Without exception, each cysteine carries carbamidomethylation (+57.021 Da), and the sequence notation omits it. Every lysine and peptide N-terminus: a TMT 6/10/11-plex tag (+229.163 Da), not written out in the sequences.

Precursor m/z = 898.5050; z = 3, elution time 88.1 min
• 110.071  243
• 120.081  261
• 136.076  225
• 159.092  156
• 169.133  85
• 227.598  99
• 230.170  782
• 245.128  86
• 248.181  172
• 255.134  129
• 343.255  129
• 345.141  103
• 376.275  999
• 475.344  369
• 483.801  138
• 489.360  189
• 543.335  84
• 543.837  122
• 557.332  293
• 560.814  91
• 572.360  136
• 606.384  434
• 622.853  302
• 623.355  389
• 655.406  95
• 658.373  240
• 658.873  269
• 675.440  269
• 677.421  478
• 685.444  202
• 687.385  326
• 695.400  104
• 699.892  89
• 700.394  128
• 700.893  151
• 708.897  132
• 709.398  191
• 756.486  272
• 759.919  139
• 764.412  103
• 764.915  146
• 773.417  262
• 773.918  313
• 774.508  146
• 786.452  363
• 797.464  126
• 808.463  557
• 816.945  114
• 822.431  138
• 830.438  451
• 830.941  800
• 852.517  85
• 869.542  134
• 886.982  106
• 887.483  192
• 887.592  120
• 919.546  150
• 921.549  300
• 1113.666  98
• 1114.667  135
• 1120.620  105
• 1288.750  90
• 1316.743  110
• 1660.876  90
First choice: IRQELPFMATENIIMAMVK
Conf.: very strong
Modifications: only the fixed ones; Molecular formula: C115[13C]8H207N27[15N]2O31S3; Calculated mass: 2692.4884 Da; Precursor mass error: +1.8 ppm; Intensity explained: 67%; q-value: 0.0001; Protein: Adenylosuccinate lyase (Adsl, P54822); Protein positions: 373-391; Precursor neutral mass: 2692.493 Da
Identified fragments:
120.081,immonium F
230.170,intact tag
245.128,PF internal
343.255,b1
345.141,TEN internal
376.275,y1
475.344,y2
483.801,b6 2+
557.332,b7 2+
606.384,y3
622.853,b8 2+
623.355,b8 2+ iso1
658.373,b9 2+
658.873,b9 2+ iso1
677.421,y4
699.892,b10-H2O 2+
700.394,b10-H2O 2+ iso1
700.893,b10-H2O 2+ iso2
708.897,b10 2+
709.398,b10 2+ iso1
764.412,b11-H2O 2+
764.915,b11-H2O 2+ iso1
773.417,b11 2+
773.918,b11 2+ iso1
808.463,y5
830.438,b12 2+
830.941,b12 2+ iso1
852.517,b5-NH3
869.542,b5
886.982,b13 2+
887.483,b13 2+ iso1
921.549,y6
1113.666,b7
1114.667,b7 iso1

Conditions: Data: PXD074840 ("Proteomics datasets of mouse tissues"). The sample was sourced from Mus musculus. The sample: strain: C57BL/6N; sex: male and female mixed in TMT set. Protease used: trypsin. Which instrument and fragmentation? Orbitrap Exploris 240 and HCD.